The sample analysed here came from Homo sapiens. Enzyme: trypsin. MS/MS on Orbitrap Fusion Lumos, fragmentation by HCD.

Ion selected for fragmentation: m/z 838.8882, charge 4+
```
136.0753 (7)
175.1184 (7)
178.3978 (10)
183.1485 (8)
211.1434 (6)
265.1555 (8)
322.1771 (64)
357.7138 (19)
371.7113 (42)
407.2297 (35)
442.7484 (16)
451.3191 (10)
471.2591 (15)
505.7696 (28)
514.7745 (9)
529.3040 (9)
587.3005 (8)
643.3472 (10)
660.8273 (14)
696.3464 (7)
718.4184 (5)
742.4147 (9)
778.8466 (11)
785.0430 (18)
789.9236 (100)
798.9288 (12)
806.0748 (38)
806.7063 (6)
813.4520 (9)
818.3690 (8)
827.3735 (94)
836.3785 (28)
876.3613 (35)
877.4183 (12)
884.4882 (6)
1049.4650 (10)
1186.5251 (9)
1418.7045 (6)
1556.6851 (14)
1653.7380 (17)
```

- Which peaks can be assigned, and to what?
  175.1184 y1 +R | 877.4183 y7 | 1049.4650 y9 +GD | 1186.5251 y10 +H | 876.3613 y15^2+ | 529.3040 b2 +(+304.21)-SH | 265.1555 b2^2+ | 643.3472 b3 +N | 322.1771 b3^2+ | 742.4147 b4 +V | 371.7113 b4^2+ | 813.4520 b5 +A | 407.2297 b5^2+ | 884.4882 b6 +A | 442.7484 b6^2+ | 471.2591 b7^2+ +G | 514.7745 b8^2+ +S | 660.8273 b10^2+ +YE | 696.3464 b11^2+ +A | 1556.6851 y14-H3PO4 | 778.8466 y14-H3PO4^2+ | 1653.7380 y15-H3PO4 | 827.3735 y15-H3PO4^2+ | 505.7696 b8-H2O^2+ | 587.3005 b9-H2O^2+ | 183.1485 int(PL-CO) | 211.1434 int(PL) | 136.0753 Y immonium

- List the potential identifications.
  (+304.21)-SHNVAAGSYEAPLPPGS(+79.97)FHGDFAYGTYR (prob. 99%)

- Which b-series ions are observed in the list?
  b2, b3, b4, b5, b6, b7, b8, b10 and b11.

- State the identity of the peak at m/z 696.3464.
  The identity of the m/z 696.3464 peak is b11^2+: the first 11 residues (SHNVAAGSYEA), charge 2+.